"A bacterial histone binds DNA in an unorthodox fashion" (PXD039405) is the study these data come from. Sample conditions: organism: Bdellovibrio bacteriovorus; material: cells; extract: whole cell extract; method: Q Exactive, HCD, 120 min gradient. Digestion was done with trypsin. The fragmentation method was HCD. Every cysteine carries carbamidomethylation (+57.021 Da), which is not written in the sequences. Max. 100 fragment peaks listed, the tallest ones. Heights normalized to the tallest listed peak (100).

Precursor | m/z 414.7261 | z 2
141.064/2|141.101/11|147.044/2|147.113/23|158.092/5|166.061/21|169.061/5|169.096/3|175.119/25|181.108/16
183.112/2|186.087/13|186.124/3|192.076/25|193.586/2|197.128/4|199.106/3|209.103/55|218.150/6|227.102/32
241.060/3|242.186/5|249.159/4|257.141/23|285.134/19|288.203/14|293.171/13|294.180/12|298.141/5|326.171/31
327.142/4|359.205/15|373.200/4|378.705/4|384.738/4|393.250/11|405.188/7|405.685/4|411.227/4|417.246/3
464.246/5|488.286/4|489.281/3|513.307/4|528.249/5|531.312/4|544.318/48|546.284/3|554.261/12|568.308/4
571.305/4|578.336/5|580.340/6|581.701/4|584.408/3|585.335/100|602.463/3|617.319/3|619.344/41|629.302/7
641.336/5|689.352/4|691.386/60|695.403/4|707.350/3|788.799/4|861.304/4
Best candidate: HFGQAIR, 70%; alternatively AHPEVFK isolated at M+1, 5%
Annotation for the leading candidate: 175.119 = y1; 288.203 = y2; 544.318 = y5; 691.386 = y6; 285.134 = b2; 158.092 = y1-NH3; 257.141 = a2